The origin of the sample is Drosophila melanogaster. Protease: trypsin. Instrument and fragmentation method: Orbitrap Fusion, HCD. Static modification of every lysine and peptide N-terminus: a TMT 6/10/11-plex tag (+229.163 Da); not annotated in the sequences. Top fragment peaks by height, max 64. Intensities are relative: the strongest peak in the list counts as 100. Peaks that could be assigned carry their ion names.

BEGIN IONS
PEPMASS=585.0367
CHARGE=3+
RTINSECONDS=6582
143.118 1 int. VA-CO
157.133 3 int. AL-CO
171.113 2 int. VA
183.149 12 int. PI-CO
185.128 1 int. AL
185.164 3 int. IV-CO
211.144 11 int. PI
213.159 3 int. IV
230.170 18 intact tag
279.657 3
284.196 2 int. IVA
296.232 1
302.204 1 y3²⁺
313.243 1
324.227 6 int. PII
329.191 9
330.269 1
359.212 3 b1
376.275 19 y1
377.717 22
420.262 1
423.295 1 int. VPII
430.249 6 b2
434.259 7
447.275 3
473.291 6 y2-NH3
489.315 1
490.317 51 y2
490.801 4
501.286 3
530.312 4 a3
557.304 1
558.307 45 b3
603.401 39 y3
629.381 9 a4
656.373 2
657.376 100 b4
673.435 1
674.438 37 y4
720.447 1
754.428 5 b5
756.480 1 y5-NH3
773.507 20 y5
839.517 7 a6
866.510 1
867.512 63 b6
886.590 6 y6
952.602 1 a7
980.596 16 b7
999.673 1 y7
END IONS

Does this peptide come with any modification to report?
No modification to report.

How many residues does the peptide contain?
The peptide has 12 residues.

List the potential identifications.
EAQVPIIVALNK
Chance of being right: 99%